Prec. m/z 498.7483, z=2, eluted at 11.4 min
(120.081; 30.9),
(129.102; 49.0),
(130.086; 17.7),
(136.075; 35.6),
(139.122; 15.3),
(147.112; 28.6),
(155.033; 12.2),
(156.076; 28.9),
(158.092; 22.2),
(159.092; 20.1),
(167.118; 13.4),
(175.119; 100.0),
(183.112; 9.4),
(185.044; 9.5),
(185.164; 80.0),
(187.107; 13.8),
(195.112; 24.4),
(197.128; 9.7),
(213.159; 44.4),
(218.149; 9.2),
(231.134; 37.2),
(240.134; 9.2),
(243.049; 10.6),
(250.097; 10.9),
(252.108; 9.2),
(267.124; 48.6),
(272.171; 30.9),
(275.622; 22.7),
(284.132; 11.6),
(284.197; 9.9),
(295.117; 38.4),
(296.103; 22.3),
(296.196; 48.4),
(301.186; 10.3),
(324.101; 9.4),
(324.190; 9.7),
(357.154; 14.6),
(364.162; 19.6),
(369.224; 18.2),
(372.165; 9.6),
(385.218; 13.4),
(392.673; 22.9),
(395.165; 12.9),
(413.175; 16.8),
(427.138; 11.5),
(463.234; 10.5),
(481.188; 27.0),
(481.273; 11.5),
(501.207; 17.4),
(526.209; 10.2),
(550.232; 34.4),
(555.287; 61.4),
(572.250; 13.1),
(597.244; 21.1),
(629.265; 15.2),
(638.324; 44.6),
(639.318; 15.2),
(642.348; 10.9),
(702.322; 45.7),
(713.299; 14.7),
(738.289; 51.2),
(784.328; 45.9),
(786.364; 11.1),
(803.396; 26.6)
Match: LVAYHEAGH (very high)
Modified residues: none; Monoisotopic mass: 995.4825 Da; Precursor mass error: -0.4 ppm; Intensity explained: 27%; Cleavages seen: 6 of 8; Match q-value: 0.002; Measured neutral mass: 995.482 Da; Cleavage: one end was not made by the enzyme
Ions assigned: 185.16 -> a2; 784.33 -> y7; 213.16 -> b2; 136.08 -> immonium Y; 550.23 -> y5; 156.08 -> y1; 392.67 -> y7^2; 275.62 -> y5^2; 501.21 -> internal AYHE; 413.18 -> y4; 713.30 -> y6; 357.15 -> y6^2; 395.17 -> y4-18; 284.13 -> y3; 284.20 -> b3; 372.17 -> internal AYH

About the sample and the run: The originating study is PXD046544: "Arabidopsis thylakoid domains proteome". The sample derives from Arabidopsis thaliana. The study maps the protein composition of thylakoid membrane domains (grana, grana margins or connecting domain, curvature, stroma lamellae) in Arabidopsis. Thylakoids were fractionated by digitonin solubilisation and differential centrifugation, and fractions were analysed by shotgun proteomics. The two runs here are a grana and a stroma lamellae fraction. Conditions of this sample: strain: Col-0; genotype: wild type; material: thylakoid stroma lamellae fraction. Peptides were generated by digestion with trypsin. Acquired on Q Exactive with HCD.